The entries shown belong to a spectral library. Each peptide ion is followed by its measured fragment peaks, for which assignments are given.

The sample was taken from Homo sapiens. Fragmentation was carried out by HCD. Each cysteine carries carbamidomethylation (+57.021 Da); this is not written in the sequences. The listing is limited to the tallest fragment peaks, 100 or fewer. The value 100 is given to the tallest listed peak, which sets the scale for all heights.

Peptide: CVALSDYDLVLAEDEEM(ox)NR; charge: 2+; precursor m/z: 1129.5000
159.091	6	?
163.060	6	?
168.065	6	?
175.118	12	y1+
186.076	5	?
204.086	21	?
232.112	39	a2+
233.020	4	?
244.165	5	?
260.106	41	b2+
331.143	100	b3+
444.225	24	b4+
522.253	5	?
594.241	8	?
694.280	19	y5+
809.307	6	y6+
874.342	5	?
938.352	24	y7+
945.388	19	y8-CH4SO+
1009.378	41	y8+
1058.474	28	y9-CH4SO+
1122.470	65	y9+
1157.531	8	?
1221.532	29	y10+
1270.623	7	y11-CH4SO+
1334.597	11	?
1449.642	11	y12+
1549.729	6	?
1612.696	10	y13+
1727.737	10	y14+
1750.773	20	y15-CH4SO+
1814.772	25	y15+
1838.792	7	?
1999.874	7	?
2302.501	8	?
ID confidence: secure